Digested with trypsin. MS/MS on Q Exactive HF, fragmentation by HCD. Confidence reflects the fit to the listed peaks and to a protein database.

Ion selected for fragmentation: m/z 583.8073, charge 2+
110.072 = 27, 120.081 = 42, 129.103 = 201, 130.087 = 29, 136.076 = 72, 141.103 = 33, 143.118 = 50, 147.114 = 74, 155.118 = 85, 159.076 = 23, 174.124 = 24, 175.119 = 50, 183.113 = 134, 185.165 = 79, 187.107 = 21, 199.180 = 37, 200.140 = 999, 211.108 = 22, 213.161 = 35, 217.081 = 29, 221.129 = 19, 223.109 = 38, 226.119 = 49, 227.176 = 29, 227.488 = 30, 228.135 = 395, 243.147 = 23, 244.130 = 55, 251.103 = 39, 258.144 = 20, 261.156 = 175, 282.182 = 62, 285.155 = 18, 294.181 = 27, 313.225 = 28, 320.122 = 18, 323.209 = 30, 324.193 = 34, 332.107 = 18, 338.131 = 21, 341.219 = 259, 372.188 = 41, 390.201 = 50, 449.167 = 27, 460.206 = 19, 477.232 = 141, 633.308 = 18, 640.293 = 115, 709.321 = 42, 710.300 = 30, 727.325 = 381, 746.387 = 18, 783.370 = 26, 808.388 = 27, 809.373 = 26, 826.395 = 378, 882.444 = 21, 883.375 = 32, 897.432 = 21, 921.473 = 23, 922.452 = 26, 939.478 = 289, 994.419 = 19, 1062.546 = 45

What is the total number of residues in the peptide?
It contains 10 residues.

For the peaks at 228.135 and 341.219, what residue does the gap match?
Gap 113.084: leucine or isoleucine (L/I), residue mass 113.084.

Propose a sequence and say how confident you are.
NLLVSYSENK
Assignment confidence: very strong, 99%
Not ruled out: n/a

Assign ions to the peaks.
147.114: y1 | 261.156: y2 | 390.201: y3 | 477.232: y4 | 640.293: y5 | 727.325: y6 | 826.395: y7 | 939.478: y8 | 228.135: b2 | 341.219: b3 | 129.103: y1-H2O | 130.087: y1-NH3 | 243.147: y2-H2O | 244.130: y2-NH3 | 372.188: y3-H2O | 460.206: y4-NH3 | 709.321: y6-H2O | 710.300: y6-NH3 | 808.388: y7-H2O | 809.373: y7-NH3 | 921.473: y8-H2O | 922.452: y8-NH3 | 211.108: b2-NH3 | 323.209: b3-H2O | 324.193: b3-NH3 | 200.140: a2 | 313.225: a3 | 185.165: internal LV-CO | 187.107: internal VS | 199.180: internal LL-CO | 213.161: internal LV | 217.081: internal SE | 223.109: internal SY-CO | 227.176: internal LL | 251.103: internal SY | 136.076: immonium Y

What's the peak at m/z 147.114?
m/z 147.114 is y1: the last residue (K), charge 1+.